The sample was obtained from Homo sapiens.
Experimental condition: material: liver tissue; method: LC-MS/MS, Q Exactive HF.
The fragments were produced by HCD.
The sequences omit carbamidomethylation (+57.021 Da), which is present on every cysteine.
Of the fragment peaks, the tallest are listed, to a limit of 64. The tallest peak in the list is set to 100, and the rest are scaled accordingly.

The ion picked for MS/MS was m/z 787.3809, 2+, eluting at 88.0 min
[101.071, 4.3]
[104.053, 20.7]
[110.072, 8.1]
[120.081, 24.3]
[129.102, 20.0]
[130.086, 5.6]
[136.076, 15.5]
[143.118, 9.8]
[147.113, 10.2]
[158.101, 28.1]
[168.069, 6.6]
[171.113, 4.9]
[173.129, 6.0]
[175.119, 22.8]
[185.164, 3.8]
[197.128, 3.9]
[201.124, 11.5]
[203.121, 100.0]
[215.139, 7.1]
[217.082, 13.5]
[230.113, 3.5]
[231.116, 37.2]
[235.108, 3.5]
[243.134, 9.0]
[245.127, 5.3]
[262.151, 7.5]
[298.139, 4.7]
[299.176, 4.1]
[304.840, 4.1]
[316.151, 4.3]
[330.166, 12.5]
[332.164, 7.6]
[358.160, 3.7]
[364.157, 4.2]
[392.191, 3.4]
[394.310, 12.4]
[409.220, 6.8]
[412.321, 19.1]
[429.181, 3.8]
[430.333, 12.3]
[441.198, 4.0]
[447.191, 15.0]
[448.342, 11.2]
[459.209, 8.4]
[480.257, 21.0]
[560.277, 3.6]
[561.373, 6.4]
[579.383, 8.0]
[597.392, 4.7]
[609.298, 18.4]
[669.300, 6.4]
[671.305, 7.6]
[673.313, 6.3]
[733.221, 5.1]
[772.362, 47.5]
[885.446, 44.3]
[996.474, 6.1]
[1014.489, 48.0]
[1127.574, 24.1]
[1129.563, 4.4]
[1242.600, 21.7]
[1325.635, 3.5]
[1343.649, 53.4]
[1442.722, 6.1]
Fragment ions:
175.119,y1 +R
262.151,y2 +S
409.220,y3 +F
480.257,y4 +A
609.298,y5 +E
772.362,y6 +Y
885.446,y7 +L
1014.489,y8 +E
1127.574,y9 +L
1242.600,y10 +D
1343.649,y11 +T
1442.722,y12 +V
231.116,b2 +MV
332.164,b3 +T
447.191,b4 +D
560.277,b5 +L
245.127,y2-NH3
392.191,y3-NH3
996.474,y8-H2O
1325.635,y11-H2O
429.181,b4-H2O
671.305,b6-H2O
203.121,a2
173.129,internal VT-CO
201.124,internal VT
215.139,internal LE-CO
217.082,internal TD
235.108,internal FS
243.134,internal LE
298.139,internal VTD-H2O
316.151,internal VTD
330.166,internal TDL
358.160,internal DLE
459.209,internal TDLE
104.053,imm M
120.081,imm F
136.076,imm Y
Assignment: MVTDLELYEAFSR (firm)
Modifications: none
Chemical formula: C70H108N16O23S
Calculated monoisotopic mass: 1572.7494 Da
Matched intensity: 75%
Cleavages seen: 12 of 12
Protein match: Dihydropyrimidinase (DPYS, Q14117)
Location: 169-181
Species: Homo sapiens
Residues the ladder does not order: none